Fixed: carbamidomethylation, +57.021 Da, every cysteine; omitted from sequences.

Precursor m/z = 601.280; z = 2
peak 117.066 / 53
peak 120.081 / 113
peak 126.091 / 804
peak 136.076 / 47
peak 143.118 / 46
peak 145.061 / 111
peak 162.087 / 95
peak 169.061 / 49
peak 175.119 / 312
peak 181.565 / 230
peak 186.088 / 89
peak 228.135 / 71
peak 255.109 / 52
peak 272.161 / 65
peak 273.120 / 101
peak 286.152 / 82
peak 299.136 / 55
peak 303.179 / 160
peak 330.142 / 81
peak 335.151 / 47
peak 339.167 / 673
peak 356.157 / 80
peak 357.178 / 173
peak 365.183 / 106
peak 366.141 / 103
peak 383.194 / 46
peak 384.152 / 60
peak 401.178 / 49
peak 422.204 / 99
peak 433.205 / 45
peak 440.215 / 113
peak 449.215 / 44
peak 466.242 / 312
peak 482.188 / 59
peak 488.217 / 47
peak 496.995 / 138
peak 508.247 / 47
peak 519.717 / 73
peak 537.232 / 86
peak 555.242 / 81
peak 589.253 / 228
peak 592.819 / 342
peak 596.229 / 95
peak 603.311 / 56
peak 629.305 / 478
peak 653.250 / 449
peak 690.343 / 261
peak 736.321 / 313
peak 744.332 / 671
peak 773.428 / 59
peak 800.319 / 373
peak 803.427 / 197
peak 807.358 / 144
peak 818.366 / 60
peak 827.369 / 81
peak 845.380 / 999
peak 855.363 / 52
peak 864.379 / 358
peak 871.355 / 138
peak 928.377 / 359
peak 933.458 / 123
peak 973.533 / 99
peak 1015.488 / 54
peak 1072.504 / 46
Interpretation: EGK(ac)TDYYQR
Reliability: almost certain, 99%
Close rivals: none found
PTMs: acetylation on K3
Chemical formula: C52H76N14O19
Calculated monoisotopic mass: 1200.5411 Da
Explained intensity: 51%
Bond coverage: 8 of 8
Stretches of unproven order: none
Peak identities:
peak 117.066 / 53 ?
peak 120.081 / 113 ?
peak 126.091 / 804 immonium K(ac)-NH3
peak 136.076 / 47 immonium Y
peak 143.118 / 46 immonium K(ac)
peak 145.061 / 111 ?
peak 162.087 / 95 ?
peak 169.061 / 49 b2-H2O
peak 175.119 / 312 y1
peak 181.565 / 230 ?
peak 186.088 / 89 ?
peak 228.135 / 71 internal GK(ac)
peak 255.109 / 52 ?
peak 272.161 / 65 internal K(ac)T
peak 273.120 / 101 ?
peak 286.152 / 82 y2-NH3
peak 299.136 / 55 ?
peak 303.179 / 160 y2
peak 330.142 / 81 ?
peak 335.151 / 47 ?
peak 339.167 / 673 b3-H2O
peak 356.157 / 80 ?
peak 357.178 / 173 b3
peak 365.183 / 106 ?
peak 366.141 / 103 ?
peak 383.194 / 46 ?
peak 384.152 / 60 ?
peak 401.178 / 49 ?
peak 422.204 / 99 ?
peak 433.205 / 45 ?
peak 440.215 / 113 b4-H2O
peak 449.215 / 44 y3-NH3
peak 466.242 / 312 y3
peak 482.188 / 59 ?
peak 488.217 / 47 ?
peak 496.995 / 138 ?
peak 508.247 / 47 y7^2+
peak 519.717 / 73 ?
peak 537.232 / 86 ?
peak 555.242 / 81 b5-H2O
peak 589.253 / 228 ?
peak 592.819 / 342 ?
peak 596.229 / 95 ?
peak 603.311 / 56 ?
peak 629.305 / 478 y4
peak 653.250 / 449 ?
peak 690.343 / 261 ?
peak 736.321 / 313 b6
peak 744.332 / 671 y5
peak 773.428 / 59 ?
peak 800.319 / 373 ?
peak 803.427 / 197 ?
peak 807.358 / 144 ?
peak 818.366 / 60 ?
peak 827.369 / 81 y6-H2O
peak 845.380 / 999 y6
peak 855.363 / 52 ?
peak 864.379 / 358 ?
peak 871.355 / 138 ?
peak 928.377 / 359 ?
peak 933.458 / 123 ?
peak 973.533 / 99 ?
peak 1015.488 / 54 y7
peak 1072.504 / 46 y8

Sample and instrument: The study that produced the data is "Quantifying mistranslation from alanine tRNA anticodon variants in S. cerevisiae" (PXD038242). The sample was taken from Saccharomyces cerevisiae. Proteins were proteolysed with trypsin. Fragmentation by HCD; spectra measured on Orbitrap Eclipse.